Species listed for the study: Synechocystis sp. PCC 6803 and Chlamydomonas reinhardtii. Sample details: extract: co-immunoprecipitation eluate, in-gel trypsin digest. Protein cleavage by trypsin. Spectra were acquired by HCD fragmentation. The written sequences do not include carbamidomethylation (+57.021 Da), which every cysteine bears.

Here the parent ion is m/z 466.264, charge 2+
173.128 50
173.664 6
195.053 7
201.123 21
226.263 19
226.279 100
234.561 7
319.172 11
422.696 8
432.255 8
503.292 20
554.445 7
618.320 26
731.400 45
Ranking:
  SLLDALGSR	0.99
Mods: none
Elemental formula: C39H70N12O14
Theoretical neutral mass: 930.5134 Da
Bond coverage: 5 of 8
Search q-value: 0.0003
Protein's organism: Chlamydomonas reinhardtii
Neutral mass: 930.513 Da
Order not shown by the fragments: S1-L2, G7-R9
Peak annotations:
- a2, 173.13
- b2, 201.12
- y3, 319.17
- y4, 432.26
- y5, 503.29
- y6, 618.32
- y7, 731.40